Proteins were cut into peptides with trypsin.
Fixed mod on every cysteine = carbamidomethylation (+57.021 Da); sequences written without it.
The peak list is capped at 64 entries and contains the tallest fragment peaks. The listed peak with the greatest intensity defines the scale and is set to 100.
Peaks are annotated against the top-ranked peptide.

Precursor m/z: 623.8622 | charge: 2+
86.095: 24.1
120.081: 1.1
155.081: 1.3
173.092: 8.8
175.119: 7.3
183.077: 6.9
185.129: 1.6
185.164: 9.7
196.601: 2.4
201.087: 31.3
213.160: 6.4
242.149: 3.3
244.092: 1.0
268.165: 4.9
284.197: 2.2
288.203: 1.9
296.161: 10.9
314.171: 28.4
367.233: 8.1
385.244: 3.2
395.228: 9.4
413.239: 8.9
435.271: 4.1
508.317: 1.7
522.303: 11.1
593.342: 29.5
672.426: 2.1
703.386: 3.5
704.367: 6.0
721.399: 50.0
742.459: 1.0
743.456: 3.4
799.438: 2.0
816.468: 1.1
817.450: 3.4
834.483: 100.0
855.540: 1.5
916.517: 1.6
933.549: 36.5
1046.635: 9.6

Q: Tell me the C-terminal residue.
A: Arginine [R].

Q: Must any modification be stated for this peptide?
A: No, none.

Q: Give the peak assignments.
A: 834.483 y7; 721.399 y6; 933.549 y8; 201.087 b2; 593.342 y5; 314.171 b3; 86.095 imm L/I; 522.303 y4; 296.161 b3-H2O; 185.164 int(LV-CO); 1046.635 y9; 395.228 b4-H2O; 413.239 b4; 173.092 a2; 175.119 y1; 183.077 b2-H2O; 213.160 int(LV); 704.367 y6-NH3; 435.271 y3; 703.386 y6-H2O; 817.450 y7-NH3; 242.149 int(LQ); 385.244 a4; 284.197 int(ALV); 288.203 y2; 508.317 b5-H2O; 185.129 int(AL); 916.517 y8-NH3; 120.081 imm F; 816.468 y7-H2O

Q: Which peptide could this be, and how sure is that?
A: EALVLQASFLR (prob. 99%)

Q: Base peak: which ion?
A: Ion y7 is the peak at m/z 834.483: the last 7 residues (LQASFLR), charge 1+.

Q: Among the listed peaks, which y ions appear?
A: y1, y2, y3, y4, y5, y6, y7, y8 and y9.

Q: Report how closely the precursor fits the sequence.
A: The calculated m/z equals 623.8613; accordingly, the error equals +1.4 ppm.